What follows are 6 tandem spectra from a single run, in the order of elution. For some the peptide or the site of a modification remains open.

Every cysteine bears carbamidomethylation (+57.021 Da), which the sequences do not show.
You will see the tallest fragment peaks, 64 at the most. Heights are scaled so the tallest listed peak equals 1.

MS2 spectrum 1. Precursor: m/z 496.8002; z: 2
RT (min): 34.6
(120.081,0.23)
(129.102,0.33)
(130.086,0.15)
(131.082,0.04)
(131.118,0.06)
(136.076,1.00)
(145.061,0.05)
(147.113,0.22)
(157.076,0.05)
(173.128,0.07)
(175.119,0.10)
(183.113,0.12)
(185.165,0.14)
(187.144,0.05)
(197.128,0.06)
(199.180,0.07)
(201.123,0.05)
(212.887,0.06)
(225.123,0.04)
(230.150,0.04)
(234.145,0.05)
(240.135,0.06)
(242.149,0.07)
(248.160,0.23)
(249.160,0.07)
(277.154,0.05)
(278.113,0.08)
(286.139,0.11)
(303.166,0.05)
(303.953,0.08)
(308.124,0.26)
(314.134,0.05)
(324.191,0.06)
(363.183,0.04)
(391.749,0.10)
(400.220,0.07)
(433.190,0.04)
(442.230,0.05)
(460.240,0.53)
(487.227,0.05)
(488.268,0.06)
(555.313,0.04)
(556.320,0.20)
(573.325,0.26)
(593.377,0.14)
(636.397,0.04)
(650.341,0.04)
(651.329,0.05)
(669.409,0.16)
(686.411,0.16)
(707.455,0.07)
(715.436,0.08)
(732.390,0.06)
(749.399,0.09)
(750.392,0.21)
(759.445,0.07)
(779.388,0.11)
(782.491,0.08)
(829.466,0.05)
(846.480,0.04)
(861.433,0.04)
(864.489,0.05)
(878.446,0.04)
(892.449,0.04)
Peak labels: none made
Best candidate: unidentified

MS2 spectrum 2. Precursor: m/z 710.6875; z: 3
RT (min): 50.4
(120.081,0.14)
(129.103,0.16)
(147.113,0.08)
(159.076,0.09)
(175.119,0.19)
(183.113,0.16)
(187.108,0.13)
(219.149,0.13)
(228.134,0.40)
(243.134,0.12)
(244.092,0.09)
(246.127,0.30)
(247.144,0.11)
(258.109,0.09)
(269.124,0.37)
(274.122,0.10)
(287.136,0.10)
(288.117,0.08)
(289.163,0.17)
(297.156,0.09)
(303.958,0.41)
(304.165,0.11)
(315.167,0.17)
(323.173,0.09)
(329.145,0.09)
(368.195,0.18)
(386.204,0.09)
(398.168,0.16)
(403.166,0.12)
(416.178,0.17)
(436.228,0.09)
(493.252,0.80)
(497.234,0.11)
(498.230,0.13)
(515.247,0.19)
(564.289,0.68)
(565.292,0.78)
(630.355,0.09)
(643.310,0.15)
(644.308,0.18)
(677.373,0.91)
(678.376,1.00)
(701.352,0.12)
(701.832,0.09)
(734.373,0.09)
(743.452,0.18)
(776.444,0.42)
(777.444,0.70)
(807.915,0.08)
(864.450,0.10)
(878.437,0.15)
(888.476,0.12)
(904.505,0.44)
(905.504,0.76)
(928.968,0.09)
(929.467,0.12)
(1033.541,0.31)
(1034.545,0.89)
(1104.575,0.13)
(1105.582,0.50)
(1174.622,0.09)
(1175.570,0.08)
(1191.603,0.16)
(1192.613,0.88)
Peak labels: none made
Best candidate: no confident match
Several fragments fit a peptide of similar m/z: GAVSAEQVIAGFNR (2+, m/z 709.88): 175.119 (y1), 228.134 (b3), 289.163 (y2), 315.167 (b4), 386.204 (b5), 436.228 (y3), 493.252 (y4), 515.247 (b6), 564.289 (y5), 677.373 (y6), 776.444 (y7), 904.505 (y8), 1033.541 (y9), 1104.575 (y10)

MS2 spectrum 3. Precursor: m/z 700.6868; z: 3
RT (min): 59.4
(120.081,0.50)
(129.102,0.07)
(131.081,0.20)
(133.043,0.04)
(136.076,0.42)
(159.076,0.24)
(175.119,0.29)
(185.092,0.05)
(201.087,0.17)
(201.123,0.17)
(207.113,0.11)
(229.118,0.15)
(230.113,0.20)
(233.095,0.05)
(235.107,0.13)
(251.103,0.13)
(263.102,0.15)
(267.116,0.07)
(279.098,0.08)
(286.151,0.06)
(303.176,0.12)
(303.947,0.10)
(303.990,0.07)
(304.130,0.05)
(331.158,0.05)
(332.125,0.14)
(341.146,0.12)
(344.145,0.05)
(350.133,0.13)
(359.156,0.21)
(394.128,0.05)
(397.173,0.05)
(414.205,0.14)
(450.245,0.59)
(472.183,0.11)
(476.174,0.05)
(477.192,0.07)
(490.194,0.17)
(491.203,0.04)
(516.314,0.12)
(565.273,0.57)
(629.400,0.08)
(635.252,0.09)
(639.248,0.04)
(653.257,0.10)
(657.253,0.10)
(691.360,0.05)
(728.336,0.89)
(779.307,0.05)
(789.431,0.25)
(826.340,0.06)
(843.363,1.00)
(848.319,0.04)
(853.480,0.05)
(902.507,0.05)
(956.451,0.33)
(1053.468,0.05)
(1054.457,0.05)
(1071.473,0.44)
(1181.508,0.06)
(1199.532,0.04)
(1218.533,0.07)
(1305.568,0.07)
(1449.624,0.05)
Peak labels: none made
Best candidate: no confident match

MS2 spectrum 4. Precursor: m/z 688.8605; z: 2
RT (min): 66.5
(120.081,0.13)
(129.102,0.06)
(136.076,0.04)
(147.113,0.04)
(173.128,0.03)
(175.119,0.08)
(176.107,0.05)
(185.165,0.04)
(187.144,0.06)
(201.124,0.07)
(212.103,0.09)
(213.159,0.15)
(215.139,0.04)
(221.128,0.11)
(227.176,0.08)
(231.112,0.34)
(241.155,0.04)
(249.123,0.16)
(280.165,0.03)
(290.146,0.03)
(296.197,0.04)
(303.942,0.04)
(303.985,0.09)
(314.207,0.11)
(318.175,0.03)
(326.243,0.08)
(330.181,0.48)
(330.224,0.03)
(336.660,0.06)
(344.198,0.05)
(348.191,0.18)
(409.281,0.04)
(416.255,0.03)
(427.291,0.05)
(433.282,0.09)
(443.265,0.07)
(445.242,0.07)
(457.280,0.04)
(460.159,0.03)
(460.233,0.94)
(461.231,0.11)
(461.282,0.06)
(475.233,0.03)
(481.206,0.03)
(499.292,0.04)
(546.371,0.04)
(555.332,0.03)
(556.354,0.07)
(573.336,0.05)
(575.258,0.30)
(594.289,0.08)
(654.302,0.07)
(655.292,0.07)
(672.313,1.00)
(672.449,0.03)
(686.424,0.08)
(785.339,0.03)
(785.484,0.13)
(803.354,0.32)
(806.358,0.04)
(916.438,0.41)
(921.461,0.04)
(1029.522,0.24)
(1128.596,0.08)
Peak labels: none made
Best candidate: no confident match

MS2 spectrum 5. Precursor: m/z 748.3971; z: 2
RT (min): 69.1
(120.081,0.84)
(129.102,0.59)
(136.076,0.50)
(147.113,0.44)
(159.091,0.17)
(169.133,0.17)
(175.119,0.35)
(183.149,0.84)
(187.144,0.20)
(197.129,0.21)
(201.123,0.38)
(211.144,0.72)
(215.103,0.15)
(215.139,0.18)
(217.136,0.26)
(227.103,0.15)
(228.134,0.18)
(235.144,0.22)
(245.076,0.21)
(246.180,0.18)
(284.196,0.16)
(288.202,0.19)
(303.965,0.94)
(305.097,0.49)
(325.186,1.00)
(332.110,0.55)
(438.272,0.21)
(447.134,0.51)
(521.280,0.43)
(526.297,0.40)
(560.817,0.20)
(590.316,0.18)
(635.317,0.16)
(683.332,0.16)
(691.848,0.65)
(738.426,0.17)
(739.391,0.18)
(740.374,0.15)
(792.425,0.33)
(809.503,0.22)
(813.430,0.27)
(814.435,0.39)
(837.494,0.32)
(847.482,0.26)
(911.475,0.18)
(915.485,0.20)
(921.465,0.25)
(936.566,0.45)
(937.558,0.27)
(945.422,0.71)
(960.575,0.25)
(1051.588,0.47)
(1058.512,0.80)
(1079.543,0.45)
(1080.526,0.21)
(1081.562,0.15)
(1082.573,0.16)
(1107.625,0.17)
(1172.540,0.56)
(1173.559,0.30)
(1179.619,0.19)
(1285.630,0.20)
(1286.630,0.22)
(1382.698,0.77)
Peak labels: none made
Best candidate: none found

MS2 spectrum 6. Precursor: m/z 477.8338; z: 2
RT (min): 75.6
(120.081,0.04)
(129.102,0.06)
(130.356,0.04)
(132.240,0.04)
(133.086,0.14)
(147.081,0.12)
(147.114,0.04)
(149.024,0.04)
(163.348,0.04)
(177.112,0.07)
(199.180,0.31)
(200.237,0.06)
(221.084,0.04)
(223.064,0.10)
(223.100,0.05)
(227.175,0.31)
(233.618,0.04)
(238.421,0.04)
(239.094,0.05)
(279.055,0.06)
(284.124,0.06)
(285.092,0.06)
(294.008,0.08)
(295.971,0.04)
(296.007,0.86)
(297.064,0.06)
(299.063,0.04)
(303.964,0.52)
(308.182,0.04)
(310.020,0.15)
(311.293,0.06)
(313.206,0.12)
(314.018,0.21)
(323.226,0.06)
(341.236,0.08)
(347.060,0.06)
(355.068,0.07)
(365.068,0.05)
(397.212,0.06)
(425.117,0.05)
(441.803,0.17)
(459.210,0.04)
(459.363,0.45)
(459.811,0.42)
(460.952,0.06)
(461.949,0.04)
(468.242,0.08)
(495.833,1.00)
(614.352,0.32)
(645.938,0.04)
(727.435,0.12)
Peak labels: none made
Best candidate: not identified

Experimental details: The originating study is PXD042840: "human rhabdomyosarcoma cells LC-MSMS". The sample is from Homo sapiens. Sample conditions: strain: RD cell line; EV-A71 strain H; material: cells; medium: DMEM with 2% FBS; treatment: EV-A71 infection + vehicle (PBS); dose: MOI 0.01; time: 24 h. Protein digestion was performed with trypsin. The instrument was Q Exactive HF, and the fragmentation method was HCD.